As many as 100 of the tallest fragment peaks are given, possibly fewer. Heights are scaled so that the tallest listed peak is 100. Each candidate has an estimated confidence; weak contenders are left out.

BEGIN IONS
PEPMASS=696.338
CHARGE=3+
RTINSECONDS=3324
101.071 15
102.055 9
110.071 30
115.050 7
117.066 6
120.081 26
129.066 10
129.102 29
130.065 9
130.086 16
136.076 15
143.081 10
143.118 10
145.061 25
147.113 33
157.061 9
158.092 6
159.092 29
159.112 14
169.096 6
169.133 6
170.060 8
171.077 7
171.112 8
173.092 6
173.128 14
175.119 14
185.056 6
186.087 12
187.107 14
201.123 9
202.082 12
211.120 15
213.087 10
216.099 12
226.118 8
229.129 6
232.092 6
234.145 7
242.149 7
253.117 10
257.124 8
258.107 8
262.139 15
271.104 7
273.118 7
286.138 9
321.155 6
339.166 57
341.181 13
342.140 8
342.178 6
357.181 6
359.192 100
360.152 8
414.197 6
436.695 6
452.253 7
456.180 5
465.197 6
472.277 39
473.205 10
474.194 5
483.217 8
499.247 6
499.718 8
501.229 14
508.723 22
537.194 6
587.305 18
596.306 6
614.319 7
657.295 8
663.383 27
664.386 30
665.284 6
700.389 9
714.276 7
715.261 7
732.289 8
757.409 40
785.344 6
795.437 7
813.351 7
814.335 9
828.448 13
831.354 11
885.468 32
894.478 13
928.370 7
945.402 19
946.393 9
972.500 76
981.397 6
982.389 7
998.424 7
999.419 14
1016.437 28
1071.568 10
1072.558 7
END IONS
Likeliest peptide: SGSGANNSGVNAVSGAGLDLPDK - 0.99
Calculated mass: 2085.9927 Da
Bond coverage: 18 of 22
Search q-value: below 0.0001
Measured neutral mass: 2085.992 Da
Order not shown by the fragments: S1-G2, G4-A5, N7-G9
Fragment ions: 359.192 = y3+ | 972.500 = y10+ | 757.409 = y7+ | 472.277 = y4+ | 147.113 = y1+ | 885.468 = y9+ | 129.102 = y1-H2O+ | 1016.437 = b12+ | 145.061 = b2+ | 945.402 = b11+ | 587.305 = y5+ | 130.086 = y1-NH3+ | 101.071 = internal-GA-CO | 262.139 = y2+ | 999.419 = b12-NH3+ | 187.107 = internal-VS | 159.112 = internal-VS-CO | 341.181 = y3-H2O+ | 828.448 = y8+ | 186.087 = internal-AN | 202.082 = internal-NS | 216.099 = internal-SGA | 831.354 = b10+ | 1071.568 = y11+ | 129.066 = internal-GA | 143.118 = internal-AV-CO | 213.087 = internal-PD | 700.389 = y6+ | 814.335 = b10-NH3+ | 286.138 = internal-GLD | 360.152 = b5+ | 732.289 = b9+ | 342.140 = b5-H2O+ | 171.112 = internal-AV | 273.118 = internal-GSGA | 813.351 = b10-H2O+ | 928.370 = b11-NH3+ | 242.149 = internal-AGL | 271.104 = b4-H2O+ | 998.424 = b12-H2O+ | 715.261 = b9-NH3+ | 714.276 = b9-H2O+ | 232.092 = b3+ | 158.092 = internal-AN-CO | 117.066 = a2+ | 342.178 = internal-GVNA | 169.096 = internal-VS-H2O | 456.180 = b6-H2O+ | 474.194 = b6+

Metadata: Sample from Drosophila melanogaster. Peptides were generated by digestion with trypsin. MS/MS on Q Exactive, fragmentation by HCD.